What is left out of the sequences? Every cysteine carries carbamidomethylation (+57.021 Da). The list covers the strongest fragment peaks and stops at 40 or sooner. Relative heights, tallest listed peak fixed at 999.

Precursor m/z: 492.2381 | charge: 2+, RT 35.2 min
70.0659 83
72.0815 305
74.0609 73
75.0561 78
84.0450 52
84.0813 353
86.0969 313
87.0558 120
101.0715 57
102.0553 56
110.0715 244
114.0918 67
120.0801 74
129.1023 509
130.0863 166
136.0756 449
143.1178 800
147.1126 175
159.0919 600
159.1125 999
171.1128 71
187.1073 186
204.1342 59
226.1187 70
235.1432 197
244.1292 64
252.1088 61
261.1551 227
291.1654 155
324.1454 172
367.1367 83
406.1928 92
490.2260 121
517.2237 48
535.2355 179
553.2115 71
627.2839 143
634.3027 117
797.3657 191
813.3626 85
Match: SVYVEDSGK, probability 0.99
Mods: none
Chemical formula: C42H66N10O17
Share of listed intensity explained: 51%
Source protein: Myomesin 2a (myom2a, E7EYE1)
Position in protein: 1383-1391
Species: Danio rerio
Neutral mass: 982.462 Da
Fragment annotation:
147.1126 y1 +K
204.1342 y2 +G
291.1654 y3 +S
406.1928 y4 +D
535.2355 y5 +E
634.3027 y6 +V
797.3657 y7 +Y
187.1073 b2 +SV
129.1023 y1-18
130.0863 y1-17
517.2237 y5-18
159.1125 a2
72.0815 imm. V
84.0450 imm. E-18
84.0813 imm. K-17
102.0553 imm. E
136.0756 imm. Y

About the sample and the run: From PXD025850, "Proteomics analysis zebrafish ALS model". Sample from Danio rerio. Sample conditions: material: whole larvae; time: 6 days post fertilization. The digest was prepared with trypsin. Measurements were performed with Q Exactive as the instrument.